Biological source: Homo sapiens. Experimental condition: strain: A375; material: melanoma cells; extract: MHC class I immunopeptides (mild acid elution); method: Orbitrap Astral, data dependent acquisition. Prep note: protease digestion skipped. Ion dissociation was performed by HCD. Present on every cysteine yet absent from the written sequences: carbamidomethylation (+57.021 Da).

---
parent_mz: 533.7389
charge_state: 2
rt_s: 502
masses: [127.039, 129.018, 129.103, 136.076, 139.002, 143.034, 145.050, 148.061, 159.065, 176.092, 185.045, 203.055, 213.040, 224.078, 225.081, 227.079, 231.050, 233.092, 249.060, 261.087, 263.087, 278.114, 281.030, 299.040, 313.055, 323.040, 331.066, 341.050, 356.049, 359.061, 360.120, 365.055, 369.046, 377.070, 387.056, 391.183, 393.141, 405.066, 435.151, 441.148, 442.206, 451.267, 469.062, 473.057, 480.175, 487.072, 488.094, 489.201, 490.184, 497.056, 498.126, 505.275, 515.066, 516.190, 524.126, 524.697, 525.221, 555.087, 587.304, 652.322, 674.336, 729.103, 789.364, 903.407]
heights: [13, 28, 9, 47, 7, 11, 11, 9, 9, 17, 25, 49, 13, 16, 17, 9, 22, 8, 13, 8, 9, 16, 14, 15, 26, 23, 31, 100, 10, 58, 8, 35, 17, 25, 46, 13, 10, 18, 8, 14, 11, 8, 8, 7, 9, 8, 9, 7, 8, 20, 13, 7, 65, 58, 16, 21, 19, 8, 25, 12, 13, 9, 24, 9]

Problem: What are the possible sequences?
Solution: YNDSPVKDE - confident

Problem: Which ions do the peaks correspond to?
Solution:
148.061,y1 +E
263.087,y2 +D
391.183,y3 +K
587.304,y5 +PV
674.336,y6 +S
789.364,y7 +D
903.407,y8 +N
278.114,b2 +YN
393.141,b3 +D
480.175,b4 +S
261.087,b2-NH3
525.221,parent-NH3^2+
136.076,Y immonium